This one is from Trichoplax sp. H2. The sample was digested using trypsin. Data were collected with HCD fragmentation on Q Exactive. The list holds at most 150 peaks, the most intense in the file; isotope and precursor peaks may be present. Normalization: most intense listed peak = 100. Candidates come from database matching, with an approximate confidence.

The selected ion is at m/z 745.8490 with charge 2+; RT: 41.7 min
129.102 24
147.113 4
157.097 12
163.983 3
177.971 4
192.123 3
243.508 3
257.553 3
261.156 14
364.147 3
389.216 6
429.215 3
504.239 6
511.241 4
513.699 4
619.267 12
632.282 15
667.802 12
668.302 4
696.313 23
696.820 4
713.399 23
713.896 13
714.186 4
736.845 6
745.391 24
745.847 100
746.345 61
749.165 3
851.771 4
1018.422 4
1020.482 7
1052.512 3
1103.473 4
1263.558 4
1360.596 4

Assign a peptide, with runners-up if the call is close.
1. VGAGGEC(+57.02)LKDDQNK 99%

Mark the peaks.
129.102 a2 | 147.113 y1 | 157.097 b2 | 261.156 y2 | 389.216 y3 | 504.239 y4 | 619.267 y5 | 632.282 y11²⁺ | 667.802 y12²⁺ | 668.302 y12²⁺ iso1 | 696.313 y13²⁺ | 696.820 y13²⁺ iso1 | 736.845 precursor-H2O²⁺ | 745.847 precursor²⁺ | 746.345 precursor²⁺ iso1 | 1020.482 y8 | 1263.558 y11

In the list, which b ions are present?
b2.